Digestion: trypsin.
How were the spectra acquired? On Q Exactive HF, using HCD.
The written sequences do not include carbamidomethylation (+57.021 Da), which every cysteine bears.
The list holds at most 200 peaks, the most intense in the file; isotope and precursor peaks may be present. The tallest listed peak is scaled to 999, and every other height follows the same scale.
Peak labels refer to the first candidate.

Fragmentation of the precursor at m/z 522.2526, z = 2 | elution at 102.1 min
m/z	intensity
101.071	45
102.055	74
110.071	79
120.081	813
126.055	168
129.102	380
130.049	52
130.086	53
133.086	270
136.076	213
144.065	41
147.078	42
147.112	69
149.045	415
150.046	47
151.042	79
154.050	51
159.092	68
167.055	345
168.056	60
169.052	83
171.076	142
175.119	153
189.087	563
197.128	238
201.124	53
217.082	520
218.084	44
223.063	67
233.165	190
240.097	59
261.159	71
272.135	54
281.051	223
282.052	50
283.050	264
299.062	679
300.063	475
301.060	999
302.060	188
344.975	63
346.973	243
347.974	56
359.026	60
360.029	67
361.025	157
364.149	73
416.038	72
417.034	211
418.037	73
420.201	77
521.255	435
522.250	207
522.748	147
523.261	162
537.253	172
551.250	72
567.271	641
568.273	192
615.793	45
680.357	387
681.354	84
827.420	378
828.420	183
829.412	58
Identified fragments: 175.119 is y1 | 420.201 is y3 | 567.271 is y4 | 680.357 is y5 | 827.420 is y6 | 217.082 is b2 | 364.149 is b3 | 272.135 is y2-NH3 | 189.087 is a2 | 522.250 is p²⁺ | 102.055 is Imm-E | 120.081 is Imm-F | 218.084 is b2 M+1 | 522.748 is p²⁺ M+1 | 568.273 is y4 M+1 | 681.354 is y5 M+1 | 828.420 is y6 M+1
Rank 1: SEFLFMNR
Match confidence: 98%
Other candidates: nothing close
PTMs: none
Chemical formula: C47H70N12O13S
Monoisotopic mass: 1042.4906 Da
Mass error: +0.0 ppm
Cleavages seen: 5 of 7
Neutral mass: 1042.491 Da
Order taken from the database: S1-E2, M6-N7